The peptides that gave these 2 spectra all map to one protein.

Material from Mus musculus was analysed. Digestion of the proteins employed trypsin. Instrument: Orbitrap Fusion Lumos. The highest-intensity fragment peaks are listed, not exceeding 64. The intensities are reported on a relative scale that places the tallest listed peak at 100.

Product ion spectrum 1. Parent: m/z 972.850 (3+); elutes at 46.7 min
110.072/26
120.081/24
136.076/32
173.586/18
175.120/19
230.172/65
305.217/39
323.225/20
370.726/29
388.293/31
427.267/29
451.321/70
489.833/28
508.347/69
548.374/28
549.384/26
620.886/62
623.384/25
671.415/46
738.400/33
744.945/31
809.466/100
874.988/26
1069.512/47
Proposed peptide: (tmtpro)-K(tmtpro)LQFDTFEMVSEDDDGK(tmtpro) - 99%
Marked peaks:
120.081	imm. F
305.217	intact tag
451.321	y1
489.833	b3++
508.347	y2
620.886	b5++
671.415	b6++
738.400	y4
744.945	b7++
809.466	b8++
874.988	b9++
1069.512	y7

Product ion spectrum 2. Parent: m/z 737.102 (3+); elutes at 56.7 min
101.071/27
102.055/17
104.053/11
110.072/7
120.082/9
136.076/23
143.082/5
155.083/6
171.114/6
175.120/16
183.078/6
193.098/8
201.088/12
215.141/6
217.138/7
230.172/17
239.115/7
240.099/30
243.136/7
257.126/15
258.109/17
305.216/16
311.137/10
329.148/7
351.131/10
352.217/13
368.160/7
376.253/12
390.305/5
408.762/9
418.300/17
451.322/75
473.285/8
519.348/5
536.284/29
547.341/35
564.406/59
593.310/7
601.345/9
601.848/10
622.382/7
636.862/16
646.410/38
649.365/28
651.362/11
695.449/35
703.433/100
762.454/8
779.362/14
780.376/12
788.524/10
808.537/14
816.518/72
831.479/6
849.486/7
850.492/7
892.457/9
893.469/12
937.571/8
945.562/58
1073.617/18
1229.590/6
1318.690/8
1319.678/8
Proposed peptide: (tmtpro)-LEVGLEQQAELMLK(tmtpro) - 99%
Marked peaks:
101.071	imm. Q
102.055	imm. E
104.053	imm. M
171.114	int(GL)
183.078	int(AE-H2O)
201.088	int(AE)
215.141	int(LE-CO)
240.099	int(EQ-H2O)
243.136	int(LE)
257.126	int(QQ)
258.109	int(EQ)
305.216	intact tag
311.137	int(QAE-H2O)
329.148	int(QAE)
390.305	a1
418.300	b1
451.322	y1
519.348	a2
547.341	b2
564.406	y2
646.410	b3
695.449	y3
703.433	b4
788.524	a5
808.537	y4
816.518	b5
937.571	y5
945.562	b6
1073.617	b7

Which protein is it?
Dual E2 ubiquitin-conjugating enzyme/E3 ubiquitin-protein ligase BIRC6 (Birc6, O88738).